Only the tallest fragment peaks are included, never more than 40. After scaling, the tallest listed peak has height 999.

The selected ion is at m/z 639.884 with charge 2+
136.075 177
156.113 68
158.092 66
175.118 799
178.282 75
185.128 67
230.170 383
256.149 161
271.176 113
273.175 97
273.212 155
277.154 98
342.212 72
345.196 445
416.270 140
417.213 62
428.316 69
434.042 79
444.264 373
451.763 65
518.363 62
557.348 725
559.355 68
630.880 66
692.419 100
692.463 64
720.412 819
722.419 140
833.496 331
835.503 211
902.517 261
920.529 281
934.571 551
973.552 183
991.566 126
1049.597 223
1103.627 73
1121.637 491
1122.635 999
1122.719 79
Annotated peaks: {"136.075": "Imm-Y", "158.092": "y1-NH3", "175.118": "y1", "185.128": "internal AI", "230.170": "cleaved tag", "271.176": "y2-NH3", "277.154": "internal LY", "342.212": "y3-NH3", "345.196": "b1", "416.270": "a2", "444.264": "b2", "557.348": "b3", "559.355": "y5", "630.880": "p-H2O²⁺", "692.419": "a4", "720.412": "b4", "722.419": "y6", "833.496": "b5", "835.503": "y7", "902.517": "b6-H2O", "920.529": "b6", "934.571": "y8", "973.552": "b7-H2O", "991.566": "b7"}
Proposed peptides:
1) [+229.1629]-DVLYLSAIR: high
Formula: C56[13C]4H100N13[15N]O16 | Calculated mass: 1277.7546 Da | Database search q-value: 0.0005 | Source protein: Ceramide transfer protein (Cert1, Q9EQG9) | Location: 505-513 | Organism: Mus musculus | Order not shown by the fragments: none

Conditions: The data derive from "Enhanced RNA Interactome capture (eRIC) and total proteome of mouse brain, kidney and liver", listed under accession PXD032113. Sample organism: Mus musculus. Conditions of this sample: strain: C57BL/6J; genotype: wild type. Digested with trypsin. Instrument of acquisition: Orbitrap Fusion Lumos.